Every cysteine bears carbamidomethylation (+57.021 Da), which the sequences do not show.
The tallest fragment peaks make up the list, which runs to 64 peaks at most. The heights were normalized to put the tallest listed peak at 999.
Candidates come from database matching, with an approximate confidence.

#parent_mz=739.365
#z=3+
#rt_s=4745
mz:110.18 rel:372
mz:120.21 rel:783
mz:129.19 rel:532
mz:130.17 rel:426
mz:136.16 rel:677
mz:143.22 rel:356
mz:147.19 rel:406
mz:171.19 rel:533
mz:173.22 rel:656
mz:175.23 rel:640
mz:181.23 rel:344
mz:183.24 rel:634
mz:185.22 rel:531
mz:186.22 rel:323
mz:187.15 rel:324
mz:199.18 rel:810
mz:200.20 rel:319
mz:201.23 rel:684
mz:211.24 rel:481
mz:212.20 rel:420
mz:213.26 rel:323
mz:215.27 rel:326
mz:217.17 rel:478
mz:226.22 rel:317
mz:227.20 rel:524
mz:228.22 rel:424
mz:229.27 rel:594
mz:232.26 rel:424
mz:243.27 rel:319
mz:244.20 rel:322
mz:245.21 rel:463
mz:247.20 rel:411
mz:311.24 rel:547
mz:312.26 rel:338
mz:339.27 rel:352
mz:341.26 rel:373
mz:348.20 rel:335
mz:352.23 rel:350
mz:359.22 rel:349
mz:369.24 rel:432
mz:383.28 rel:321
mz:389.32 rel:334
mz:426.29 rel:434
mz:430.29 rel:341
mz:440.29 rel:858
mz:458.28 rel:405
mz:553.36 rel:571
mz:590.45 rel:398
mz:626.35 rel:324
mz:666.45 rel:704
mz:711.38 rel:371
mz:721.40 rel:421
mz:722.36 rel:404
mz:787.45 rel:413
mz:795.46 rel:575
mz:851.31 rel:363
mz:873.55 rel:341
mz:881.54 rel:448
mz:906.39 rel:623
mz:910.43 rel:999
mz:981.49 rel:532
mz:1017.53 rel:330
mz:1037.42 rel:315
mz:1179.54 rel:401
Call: FPNVYGIDMPTAN(+0.98)ELIAHGR, 0.40
Measured neutral mass: 2215.073 Da
Fragment assignments: 110.18 = imm(H), 120.21 = imm(F), 136.16 = imm(Y), 175.23 = y1, 217.17 = a2, 232.26 = y2, 245.21 = b2, 359.22 = b3, 369.24 = y3, 440.29 = y4, 458.28 = b4, 553.36 = y5, 590.45 = y11^2, 666.45 = y6, 711.38 = b13^2, 795.46 = y7, 906.39 = b8, 910.43 = y8, 981.49 = y9, 1037.42 = b9

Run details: The biological material was derived from Salmonella phage SPN3US. Sample details: material: cells; medium: M9CA medium with glucose. The protease used was trypsin. These spectra were measured on Orbitrap Fusion Lumos. The fragment scans are low resolution (about ±0.5 m/z).